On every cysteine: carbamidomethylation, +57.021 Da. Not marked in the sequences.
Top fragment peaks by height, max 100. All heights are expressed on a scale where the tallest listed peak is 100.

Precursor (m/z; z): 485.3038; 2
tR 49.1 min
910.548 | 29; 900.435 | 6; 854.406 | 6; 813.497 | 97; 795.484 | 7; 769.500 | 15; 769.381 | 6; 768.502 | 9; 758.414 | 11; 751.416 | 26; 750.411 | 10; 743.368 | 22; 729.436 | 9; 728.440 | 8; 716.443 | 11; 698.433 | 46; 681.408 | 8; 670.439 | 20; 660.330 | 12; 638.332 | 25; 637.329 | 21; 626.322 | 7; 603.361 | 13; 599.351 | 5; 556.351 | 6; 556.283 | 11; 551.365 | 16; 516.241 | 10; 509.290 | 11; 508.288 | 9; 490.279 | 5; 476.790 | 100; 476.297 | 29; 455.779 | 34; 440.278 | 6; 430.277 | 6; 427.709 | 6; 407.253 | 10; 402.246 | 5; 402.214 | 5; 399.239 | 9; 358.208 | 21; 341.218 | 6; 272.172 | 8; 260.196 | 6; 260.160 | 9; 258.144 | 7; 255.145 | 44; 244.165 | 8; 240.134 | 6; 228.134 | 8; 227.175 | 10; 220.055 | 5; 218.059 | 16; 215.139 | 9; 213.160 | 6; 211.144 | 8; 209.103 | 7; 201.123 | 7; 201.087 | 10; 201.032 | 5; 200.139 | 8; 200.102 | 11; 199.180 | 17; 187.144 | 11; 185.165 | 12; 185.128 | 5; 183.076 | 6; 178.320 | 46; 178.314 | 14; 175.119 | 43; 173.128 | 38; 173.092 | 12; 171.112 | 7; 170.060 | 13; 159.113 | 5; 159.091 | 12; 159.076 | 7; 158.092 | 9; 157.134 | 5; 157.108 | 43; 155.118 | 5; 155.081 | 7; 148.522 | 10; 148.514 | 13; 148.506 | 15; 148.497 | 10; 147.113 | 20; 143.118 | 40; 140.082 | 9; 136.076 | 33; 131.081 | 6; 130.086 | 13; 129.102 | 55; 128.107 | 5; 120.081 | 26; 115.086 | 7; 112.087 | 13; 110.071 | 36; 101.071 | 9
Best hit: RPLLAFPR
Posterior probability: 0.99
PTMs: none
Elemental formula: C46H76N14O9
Bond coverage: 7 of 7
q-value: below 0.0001
Measured neutral mass: 968.593 Da
Labelled peaks:
112.087  imm(R-NH3)
120.081  imm(F)
157.108  y1-H2O
158.092  y1-NH3
175.119  y1
255.145  y2-NH3
272.172  y2
402.214  y3-NH3
407.253  y7^2
476.297  parent-H2O^2
476.790  parent-NH3^2
490.279  y4
551.365  b5
603.361  y5
670.439  a6
681.408  b6-NH3
698.433  b6
716.443  y6
795.484  b7
813.497  y7

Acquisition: Recorded for this sample: organism: Homo sapiens; method: Orbitrap Fusion Lumos, trypsin digest, EThcD. enzyme=trypsin. Which fragmentation method? HCD.